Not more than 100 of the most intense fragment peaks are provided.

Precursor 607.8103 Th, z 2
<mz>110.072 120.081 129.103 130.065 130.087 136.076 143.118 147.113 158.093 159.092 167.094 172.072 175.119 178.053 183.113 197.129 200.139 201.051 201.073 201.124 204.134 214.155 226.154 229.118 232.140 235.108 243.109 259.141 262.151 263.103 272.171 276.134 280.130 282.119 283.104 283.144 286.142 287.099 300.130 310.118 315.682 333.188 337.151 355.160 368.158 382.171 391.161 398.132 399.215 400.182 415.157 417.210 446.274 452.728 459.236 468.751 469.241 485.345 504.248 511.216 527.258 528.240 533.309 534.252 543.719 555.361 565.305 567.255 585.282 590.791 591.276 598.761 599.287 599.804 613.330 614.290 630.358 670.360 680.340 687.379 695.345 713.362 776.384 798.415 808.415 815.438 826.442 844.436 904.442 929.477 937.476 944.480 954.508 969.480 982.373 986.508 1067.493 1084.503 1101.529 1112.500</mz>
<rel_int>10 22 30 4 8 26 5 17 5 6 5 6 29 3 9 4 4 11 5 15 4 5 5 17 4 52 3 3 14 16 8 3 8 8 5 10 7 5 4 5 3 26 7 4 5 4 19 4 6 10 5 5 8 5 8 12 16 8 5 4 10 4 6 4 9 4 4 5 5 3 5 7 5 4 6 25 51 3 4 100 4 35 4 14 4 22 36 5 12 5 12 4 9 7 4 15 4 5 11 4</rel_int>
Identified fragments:
175.119 → y(1) +R
262.151 → y(2) +S
333.188 → y(3) +A
446.274 → y(4) +L
533.309 → y(5) +S
630.358 → y(6) +P
315.682 → y(6)²⁺
687.379 → y(7) +G
815.438 → y(8) +Q
929.477 → y(9) +N
986.508 → y(10) +G
1101.529 → y(11) +D
229.118 → b(2) +LD
286.142 → b(3) +G
400.182 → b(4) +N
528.240 → b(5) +Q
158.093 → y(1)-NH3
613.330 → y(6)-NH3
670.360 → y(7)-NH3
798.415 → y(8)-NH3
399.215 → y(8)-H2O²⁺
969.480 → y(10)-NH3
1084.503 → y(11)-NH3
382.171 → b(4)-H2O
511.216 → b(5)-NH3
567.255 → b(6)-H2O
201.124 → a(2)
287.099 → internal-DGN
300.130 → internal-GNQ
415.157 → internal-DGNQ
Proposed peptide: LDGNQGPSLASR - 0.99
Modifications: none | Elemental formula: C49H83N17O19 | Bond coverage: 11 of 11 | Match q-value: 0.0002 | Order not shown by the fragments: none

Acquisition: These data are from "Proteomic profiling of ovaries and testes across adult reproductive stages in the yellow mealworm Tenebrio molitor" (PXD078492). Biological source: Tenebrio molitor. The sample was digested using trypsin. Precursors were fragmented using HCD; instrument: Q Exactive HF.